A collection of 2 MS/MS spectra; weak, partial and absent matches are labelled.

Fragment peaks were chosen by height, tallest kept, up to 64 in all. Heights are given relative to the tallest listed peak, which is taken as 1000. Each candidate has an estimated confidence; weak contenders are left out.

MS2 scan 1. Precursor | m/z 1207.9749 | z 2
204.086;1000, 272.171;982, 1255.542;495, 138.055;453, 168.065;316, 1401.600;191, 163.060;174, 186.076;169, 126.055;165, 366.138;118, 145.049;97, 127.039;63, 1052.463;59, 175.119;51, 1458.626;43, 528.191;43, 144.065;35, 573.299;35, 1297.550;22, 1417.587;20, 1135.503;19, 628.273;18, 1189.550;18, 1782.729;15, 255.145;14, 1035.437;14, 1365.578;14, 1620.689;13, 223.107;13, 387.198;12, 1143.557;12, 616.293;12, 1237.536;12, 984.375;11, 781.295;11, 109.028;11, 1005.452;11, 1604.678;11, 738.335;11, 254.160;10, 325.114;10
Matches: {"SYN(+1362.48)DSVDPR": "90%"}
Identified fragments:
ion	m/z
HexNAc fragment	138.055
HexNAc fragment	144.065
HexNAc-2H2O	168.065
y(1)	175.119
HexNAc-H2O	186.076
HexNAc	204.086
a(2)	223.107
y(2)-H2O	254.160
y(2)-NH3	255.145
y(2)	272.171
HexHexNAc	366.138
y(3)	387.198
Hex2HexNAc	528.191
y(5)	573.299
Y1^2	628.273
b(7)	781.295
Y0	1052.463
Y1	1255.542
Y1+Fuc	1401.600
Y2	1458.626
Y2+Fuc	1604.678
Y4	1782.729

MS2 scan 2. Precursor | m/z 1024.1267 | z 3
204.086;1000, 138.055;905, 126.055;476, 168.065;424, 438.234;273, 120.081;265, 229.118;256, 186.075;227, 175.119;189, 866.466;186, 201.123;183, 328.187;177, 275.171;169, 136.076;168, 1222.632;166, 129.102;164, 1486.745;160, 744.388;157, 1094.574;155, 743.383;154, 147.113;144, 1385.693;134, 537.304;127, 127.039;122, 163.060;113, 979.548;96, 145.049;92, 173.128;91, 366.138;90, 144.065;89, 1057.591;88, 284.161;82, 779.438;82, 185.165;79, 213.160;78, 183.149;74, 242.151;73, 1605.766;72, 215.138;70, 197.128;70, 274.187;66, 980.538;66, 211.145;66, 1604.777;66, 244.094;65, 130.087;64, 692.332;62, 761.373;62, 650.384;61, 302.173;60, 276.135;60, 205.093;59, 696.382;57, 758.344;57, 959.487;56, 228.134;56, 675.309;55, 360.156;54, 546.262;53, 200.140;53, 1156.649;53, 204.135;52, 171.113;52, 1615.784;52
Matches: no peptide assigned

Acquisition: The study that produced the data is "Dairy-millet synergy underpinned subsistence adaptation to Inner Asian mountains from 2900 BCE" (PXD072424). Biological source: Homo sapiens. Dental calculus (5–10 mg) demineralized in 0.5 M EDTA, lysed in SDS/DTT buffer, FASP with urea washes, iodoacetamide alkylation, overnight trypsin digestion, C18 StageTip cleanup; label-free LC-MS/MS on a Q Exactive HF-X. Conditions of this sample: material: dental calculus; extract: EDTA demineralization, FASP tryptic digest. The peptides result from digestion with trypsin.